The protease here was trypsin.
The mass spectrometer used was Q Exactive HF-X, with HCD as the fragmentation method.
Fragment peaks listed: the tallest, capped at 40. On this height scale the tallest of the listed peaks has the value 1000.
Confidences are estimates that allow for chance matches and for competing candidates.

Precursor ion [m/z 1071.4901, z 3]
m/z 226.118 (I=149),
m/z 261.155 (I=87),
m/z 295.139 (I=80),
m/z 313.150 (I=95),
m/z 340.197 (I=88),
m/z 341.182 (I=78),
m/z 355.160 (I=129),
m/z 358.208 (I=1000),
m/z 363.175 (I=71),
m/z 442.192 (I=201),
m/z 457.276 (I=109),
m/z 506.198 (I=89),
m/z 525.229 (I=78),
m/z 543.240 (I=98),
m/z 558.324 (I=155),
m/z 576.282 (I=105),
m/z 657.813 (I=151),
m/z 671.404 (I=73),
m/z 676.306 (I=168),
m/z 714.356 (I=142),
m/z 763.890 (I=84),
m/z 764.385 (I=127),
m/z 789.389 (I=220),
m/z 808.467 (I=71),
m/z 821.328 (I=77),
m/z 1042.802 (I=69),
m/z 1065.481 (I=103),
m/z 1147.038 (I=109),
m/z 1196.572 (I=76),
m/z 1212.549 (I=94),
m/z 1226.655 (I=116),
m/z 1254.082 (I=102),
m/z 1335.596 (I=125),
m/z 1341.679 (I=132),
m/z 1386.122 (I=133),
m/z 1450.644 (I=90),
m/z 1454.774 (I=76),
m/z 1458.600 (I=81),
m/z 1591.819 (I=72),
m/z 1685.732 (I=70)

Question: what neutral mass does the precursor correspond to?
Computed: 3211.448 Da. Method: (m/z − 1.00728) × 3.

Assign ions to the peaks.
[(261.155, "y2"), (358.208, "y3"), (457.276, "y4"), (558.324, "y5"), (671.404, "y6"), (808.467, "y7"), (1226.655, "y11"), (1341.679, "y12"), (1454.774, "y13"), (1591.819, "y14"), (1147.038, "y19^2"), (1196.572, "y20^2"), (1254.082, "y21^2"), (1335.596, "y22^2"), (1386.122, "y23^2"), (1450.644, "y24^2"), (313.150, "b3"), (442.192, "b4"), (543.240, "b5"), (821.328, "b7"), (340.197, "y3-18"), (341.182, "y3-17"), (295.139, "b3-18"), (525.229, "b5-18"), (226.118, "int(PQ)"), (355.160, "int(PQE)")]

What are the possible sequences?
SPQETYDVYC[+58.0055]YVDHLDGDVFHITVPNK
Probability correct: 99%

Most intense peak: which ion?
Assignment for m/z 358.208: y3, i.e. the last 3 residues (PNK), charge 1+.

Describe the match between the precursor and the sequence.
The error is +1.3 ppm, given a calculated m/z of 1071.4888.

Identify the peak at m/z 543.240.
The ion at m/z 543.240 is b5, corresponding to the first 5 residues (SPQET), charge 1+.